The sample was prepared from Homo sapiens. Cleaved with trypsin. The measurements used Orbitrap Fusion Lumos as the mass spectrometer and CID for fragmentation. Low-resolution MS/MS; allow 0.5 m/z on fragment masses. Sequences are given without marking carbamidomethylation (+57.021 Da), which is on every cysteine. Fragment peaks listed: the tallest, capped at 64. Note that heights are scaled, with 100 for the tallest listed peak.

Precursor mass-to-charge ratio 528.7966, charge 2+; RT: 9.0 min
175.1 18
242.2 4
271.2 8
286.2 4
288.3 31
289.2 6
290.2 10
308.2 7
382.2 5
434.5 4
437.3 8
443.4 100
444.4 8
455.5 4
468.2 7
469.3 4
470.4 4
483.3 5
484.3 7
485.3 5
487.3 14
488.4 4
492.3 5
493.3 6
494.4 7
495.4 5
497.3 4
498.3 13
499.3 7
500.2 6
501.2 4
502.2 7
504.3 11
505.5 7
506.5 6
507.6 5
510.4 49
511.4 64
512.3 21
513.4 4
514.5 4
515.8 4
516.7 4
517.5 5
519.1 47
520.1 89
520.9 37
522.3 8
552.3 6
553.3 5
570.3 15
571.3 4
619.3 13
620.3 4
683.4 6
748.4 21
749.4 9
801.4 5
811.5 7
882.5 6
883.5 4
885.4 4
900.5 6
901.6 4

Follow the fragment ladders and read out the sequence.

A neutral mass of 1055.579 Da follows from the precursor at m/z 528.7966 with charge 2+.

y series, C-terminal residue first, counted from water plus a proton (19.018):
y1 175.1: +156.1 = R
y(n) 487.3: +312.2 = a mass that would fit R + R
y(n) 801.4: +314.1 = possibly K/Q + W
y(n) 900.5: +99.1 = V
Between the last y ion and the whole peptide (MH+): 156.1 = R

Start at 1.007 (a proton) and follow the b series from the N-terminus:
b(n) 570.3: +569.3 = a gap, left open
b(n) 683.4: +113.1 = L/I
b(n) 811.5: +128.1 = K/Q
MH+ - H2O - last b ion: 227.1 = possibly A + R, or K/Q + V, or L/I + N

The complement of y 175.1 lies 71.0 from b 811.5: A

Together the steps give RV<gap 314.1>L(K/Q)AR, with each open stretch written as its mass. Read L as L or I.

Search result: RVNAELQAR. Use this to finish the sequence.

- NAE: calculated 314.123, observed 314.1
Calculated mass 1055.584 Da; observed 1055.579 Da.

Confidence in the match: 0.99
Ions assigned: {"y_1+": 175.1, "y_4-NH3+": 470.4, "y_4+": 487.3, "y_4+ 13C": 488.4, "prec-H2O++": 520.1, "b_5-H2O+": 552.3, "b_5+": 570.3, "b_5+ 13C": 571.3, "b_6+": 683.4, "y_7+": 801.4, "b_7+": 811.5, "y_8+": 900.5, "y_8+ 13C": 901.6}